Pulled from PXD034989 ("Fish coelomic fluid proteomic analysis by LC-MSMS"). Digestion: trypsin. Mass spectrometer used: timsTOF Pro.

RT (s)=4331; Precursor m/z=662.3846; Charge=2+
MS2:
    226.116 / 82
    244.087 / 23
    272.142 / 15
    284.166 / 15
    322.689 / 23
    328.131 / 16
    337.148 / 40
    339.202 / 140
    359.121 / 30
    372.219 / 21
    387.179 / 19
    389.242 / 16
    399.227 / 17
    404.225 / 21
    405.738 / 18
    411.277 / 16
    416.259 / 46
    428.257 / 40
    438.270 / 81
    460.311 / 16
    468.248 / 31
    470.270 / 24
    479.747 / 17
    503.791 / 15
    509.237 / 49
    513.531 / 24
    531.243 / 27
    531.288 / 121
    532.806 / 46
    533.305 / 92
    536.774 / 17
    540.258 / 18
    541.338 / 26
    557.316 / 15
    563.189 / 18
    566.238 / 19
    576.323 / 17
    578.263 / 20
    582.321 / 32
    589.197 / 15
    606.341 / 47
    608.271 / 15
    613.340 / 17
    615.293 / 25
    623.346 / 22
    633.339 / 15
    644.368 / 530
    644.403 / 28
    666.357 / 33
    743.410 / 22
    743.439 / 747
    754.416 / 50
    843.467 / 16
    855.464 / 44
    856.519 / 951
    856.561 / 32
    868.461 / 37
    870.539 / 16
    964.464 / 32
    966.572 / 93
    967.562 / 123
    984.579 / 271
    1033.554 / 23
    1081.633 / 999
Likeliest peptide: LEPQLVLDQLR
Certainty: near certain
PTMs: none
Elemental formula: C59H102N16O18
Observed mass: 1322.755 Da
Fragment annotation: 226.116: internal-PQ; 322.689: y5++; 339.202: internal-PQL; 372.219: y6++; 416.259: y3; 438.270: internal-PQLV; 468.248: b4; 531.288: y4; 532.806: y9-NH3++; 644.368: y5; 743.439: y6; 856.519: y7; 966.572: y8-H2O; 967.562: y8-NH3; 984.579: y8; 1081.633: y9